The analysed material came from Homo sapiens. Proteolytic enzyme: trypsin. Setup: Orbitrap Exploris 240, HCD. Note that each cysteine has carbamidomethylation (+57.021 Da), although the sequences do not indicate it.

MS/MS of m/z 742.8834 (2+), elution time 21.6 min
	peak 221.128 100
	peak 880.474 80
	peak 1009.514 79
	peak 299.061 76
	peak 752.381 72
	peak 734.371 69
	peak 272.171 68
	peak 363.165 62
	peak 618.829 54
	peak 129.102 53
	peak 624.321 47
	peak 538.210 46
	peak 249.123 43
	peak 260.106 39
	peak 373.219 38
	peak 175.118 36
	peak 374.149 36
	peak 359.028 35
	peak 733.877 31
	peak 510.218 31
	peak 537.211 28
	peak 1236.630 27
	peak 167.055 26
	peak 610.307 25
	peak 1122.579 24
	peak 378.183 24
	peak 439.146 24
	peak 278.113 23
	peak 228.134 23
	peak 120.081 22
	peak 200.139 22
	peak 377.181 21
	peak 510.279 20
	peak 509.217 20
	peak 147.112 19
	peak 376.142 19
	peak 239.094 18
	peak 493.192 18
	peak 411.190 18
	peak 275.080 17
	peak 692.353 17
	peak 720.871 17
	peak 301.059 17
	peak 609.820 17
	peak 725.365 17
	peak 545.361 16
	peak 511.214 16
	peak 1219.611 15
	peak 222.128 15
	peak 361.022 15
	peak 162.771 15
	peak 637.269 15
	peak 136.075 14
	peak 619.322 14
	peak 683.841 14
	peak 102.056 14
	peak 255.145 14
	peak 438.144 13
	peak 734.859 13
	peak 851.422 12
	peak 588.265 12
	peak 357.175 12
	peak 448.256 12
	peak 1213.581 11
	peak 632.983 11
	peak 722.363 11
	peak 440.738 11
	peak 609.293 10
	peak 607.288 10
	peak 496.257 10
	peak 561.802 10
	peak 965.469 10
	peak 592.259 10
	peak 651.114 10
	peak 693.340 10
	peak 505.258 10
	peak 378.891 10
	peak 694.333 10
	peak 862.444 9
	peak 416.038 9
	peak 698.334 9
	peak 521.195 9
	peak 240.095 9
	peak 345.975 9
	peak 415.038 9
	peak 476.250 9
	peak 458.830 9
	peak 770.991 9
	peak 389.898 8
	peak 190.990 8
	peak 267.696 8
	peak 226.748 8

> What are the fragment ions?
a2 (221.128); y7 (880.474); y8 (1009.514); y6 (752.381); parent-NH3++ (734.371); y2 (272.171); b3 (363.165); y10++ (618.829); y5 (624.321); b2 (249.123); y3 (373.219); y1 (175.118); parent-H2O++ (733.877); y10 (1236.630); y10-NH3++ (610.307); int(NL) (228.134); Imm-F (120.081); int(NL-CO) (200.139); y4 (510.279); y11++ (692.353); y10-H2O++ (609.820); y10-NH3 (1219.611); y11-NH3++ (683.841); Imm-E (102.056); y2-NH3 (255.145); b5-NH3 (588.265); int(NLE) (357.175); a4 (448.256); b10 (1213.581); y7++ (440.738); y5-NH3 (607.288); y8-H2O++ (496.257); y9++ (561.802); y8++ (505.258); b4 (476.250)

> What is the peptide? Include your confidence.
1. TFNLEKQNHTPR (prob. 99%)

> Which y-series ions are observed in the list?
y1, y2, y3, y4, y5, y6, y7, y8, y9, y10 and y11.

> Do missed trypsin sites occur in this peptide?
1 in total, after K6.

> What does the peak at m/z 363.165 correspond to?
mz=363.165; ion=b3; description=the first 3 residues (TFN), charge 1+

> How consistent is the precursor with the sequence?
Theory gives m/z 742.8839; the error is then -0.6 ppm.